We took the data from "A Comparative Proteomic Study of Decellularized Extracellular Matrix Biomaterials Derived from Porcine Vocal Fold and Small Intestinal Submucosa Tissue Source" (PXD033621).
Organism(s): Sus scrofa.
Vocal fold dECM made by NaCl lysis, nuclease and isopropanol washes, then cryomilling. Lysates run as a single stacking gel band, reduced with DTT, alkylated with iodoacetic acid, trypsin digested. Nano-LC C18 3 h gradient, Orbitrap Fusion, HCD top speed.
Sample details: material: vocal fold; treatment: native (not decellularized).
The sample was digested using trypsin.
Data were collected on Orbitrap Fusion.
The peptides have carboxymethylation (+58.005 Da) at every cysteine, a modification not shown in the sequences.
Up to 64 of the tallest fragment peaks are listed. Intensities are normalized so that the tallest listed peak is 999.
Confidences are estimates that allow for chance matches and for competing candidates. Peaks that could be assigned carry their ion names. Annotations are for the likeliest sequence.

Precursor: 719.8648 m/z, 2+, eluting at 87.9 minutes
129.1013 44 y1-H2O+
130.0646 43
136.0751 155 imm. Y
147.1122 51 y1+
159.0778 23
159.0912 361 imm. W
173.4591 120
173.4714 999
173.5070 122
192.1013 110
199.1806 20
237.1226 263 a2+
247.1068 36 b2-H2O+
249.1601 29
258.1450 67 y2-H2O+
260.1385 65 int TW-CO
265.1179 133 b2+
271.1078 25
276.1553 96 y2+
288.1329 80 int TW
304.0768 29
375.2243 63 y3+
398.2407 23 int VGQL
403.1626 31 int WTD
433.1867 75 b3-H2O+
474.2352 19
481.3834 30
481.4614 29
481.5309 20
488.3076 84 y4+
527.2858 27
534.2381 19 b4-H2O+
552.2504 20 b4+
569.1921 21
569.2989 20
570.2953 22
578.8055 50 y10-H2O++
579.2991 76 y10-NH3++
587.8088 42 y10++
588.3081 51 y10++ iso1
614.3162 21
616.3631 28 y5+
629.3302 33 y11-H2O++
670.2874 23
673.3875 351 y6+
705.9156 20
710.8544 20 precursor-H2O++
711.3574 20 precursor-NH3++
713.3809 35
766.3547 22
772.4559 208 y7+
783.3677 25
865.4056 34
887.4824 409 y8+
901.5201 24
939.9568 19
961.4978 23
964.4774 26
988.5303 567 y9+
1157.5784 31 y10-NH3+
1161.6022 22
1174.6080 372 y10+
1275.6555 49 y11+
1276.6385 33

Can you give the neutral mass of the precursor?
Using (m/z − 1.00728) × 2, the mass is 1437.715 Da.

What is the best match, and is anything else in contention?
YTWTDVGQLVEK
Estimated probability: 0.99